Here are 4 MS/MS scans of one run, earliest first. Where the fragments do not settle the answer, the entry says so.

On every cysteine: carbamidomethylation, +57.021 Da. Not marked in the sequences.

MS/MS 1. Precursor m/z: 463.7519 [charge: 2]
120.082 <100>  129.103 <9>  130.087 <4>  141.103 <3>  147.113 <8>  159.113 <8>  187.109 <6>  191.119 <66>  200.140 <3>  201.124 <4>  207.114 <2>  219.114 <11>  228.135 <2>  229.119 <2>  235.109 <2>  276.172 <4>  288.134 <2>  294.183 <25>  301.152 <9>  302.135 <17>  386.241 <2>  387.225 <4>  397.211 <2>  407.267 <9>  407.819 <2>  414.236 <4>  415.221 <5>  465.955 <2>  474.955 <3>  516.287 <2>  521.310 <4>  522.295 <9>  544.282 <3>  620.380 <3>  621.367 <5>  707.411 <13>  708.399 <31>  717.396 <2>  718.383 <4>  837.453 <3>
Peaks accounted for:
- y1, 147.113
- y2, 294.183
- y3, 407.267
- y4, 522.295
- y5, 621.367
- y6, 708.399
- b2, 219.114
- y1-H2O, 129.103
- y1-NH3, 130.087
- y2-H2O, 276.172
- y7-H2O, 837.453
- b3-H2O, 288.134
- a2, 191.119
- internal SV-CO, 159.113
- internal SV, 187.109
- internal N[Deamidated]I-CO, 201.124
- internal FS-CO, 207.114
- internal N[Deamidated]I, 229.119
- internal FS, 235.109
- internal SVN[Deamidated], 302.135
- internal SVN[Deamidated]I, 415.221
- immonium F, 120.082
Likeliest peptide: AFSVN[Deamidated]IFK
Confidence: near certain
Precursor error: -1.8 ppm
Backbone bonds with an ion: 6 of 7
Organism: Homo sapiens
Measured neutral mass: 925.489 Da

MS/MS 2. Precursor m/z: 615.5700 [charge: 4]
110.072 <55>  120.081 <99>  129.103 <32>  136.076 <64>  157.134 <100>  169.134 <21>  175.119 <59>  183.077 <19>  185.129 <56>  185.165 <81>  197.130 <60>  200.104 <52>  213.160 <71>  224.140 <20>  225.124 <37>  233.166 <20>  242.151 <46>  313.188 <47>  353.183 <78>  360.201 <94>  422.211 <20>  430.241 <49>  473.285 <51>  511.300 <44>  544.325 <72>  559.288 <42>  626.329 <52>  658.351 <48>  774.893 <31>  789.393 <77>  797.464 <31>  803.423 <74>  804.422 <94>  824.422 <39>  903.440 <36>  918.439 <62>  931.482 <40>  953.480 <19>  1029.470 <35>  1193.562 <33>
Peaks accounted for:
- y4, 511.300
- y5, 626.329
- y6, 789.393
- y7, 918.439
- y9, 1193.562
- y14^2, 903.440
- b2, 185.129
- b3, 313.188
- y1-H2O, 129.103
- y8-NH3, 1029.470
- a2, 157.134
- immonium H, 110.072
- immonium F, 120.081
- immonium Y, 136.076
Likeliest peptide: LAQLQVAYHQLFQEYDNHIK via the M+1 peak
Confidence: very likely
Backbone bonds with an ion: 8 of 19
Organism: Homo sapiens
Measured neutral mass: 2458.251 Da (M+1 peak)
Probable second peptide in the scan: VLVAEVNALQGMAAIGQR, charge 3, m/z 614.01; its peaks: y1 175.119, b2 213.160, y3 360.201, y4 473.285, y5 544.325, y8 803.423, y9 931.482

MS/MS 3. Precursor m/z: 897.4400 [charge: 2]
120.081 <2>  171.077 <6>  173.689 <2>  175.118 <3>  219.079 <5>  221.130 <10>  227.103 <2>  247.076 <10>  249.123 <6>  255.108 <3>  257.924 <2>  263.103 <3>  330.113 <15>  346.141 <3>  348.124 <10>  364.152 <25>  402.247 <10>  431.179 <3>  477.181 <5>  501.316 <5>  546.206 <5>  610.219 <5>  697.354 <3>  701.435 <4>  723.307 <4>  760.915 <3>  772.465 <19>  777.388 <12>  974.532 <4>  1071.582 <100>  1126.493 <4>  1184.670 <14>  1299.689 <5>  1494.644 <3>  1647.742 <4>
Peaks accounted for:
- y1, 175.118
- y3, 402.247
- y4, 501.316
- y6, 701.435
- y7, 772.465
- y9, 974.532
- y10, 1071.582
- y11, 1184.670
- y12, 1299.689
- b2, 247.076
- b3, 348.124
- b5, 610.219
- b6, 723.307
- b3-H2O, 330.113
- b4-H2O, 477.181
- a2, 219.079
- internal TF-CO, 221.130
- internal TF, 249.123
- internal FD, 263.103
- internal TFD-H2O, 346.141
- internal TFD, 364.152
- immonium F, 120.081
Likeliest peptide: N[Deamidated]MTFDLPSDATVVLNR
Confidence: near certain
Precursor error: -0.6 ppm
Backbone bonds with an ion: 11 of 15
Organism: Homo sapiens
Measured neutral mass: 1792.865 Da

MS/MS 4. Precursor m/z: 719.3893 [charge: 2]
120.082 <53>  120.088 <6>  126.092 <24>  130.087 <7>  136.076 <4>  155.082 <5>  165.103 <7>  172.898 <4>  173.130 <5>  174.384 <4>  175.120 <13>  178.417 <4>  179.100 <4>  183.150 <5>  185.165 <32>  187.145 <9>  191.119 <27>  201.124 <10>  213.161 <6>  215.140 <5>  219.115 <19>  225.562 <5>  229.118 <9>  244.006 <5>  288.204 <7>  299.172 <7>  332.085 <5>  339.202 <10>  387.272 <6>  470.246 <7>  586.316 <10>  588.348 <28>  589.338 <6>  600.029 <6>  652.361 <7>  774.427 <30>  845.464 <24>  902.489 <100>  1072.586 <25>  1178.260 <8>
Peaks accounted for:
- y1, 175.120
- y2, 288.204
- y3, 387.272
- y5, 588.348
- y6, 774.427
- y7, 845.464
- y8, 902.489
- internal VL-CO, 185.165
- internal VL, 213.161
- immonium F, 120.082
Likeliest peptide: [Acetyl]-AFFKGAWSNVLR
Confidence: likely
Competing matches: AFFK[Acetyl]GAWSNVLR, long shot
Measured neutral mass: 1436.764 Da

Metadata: This one is from Homo sapiens. Proteins were proteolysed with trypsin. The fragmentation method was HCD.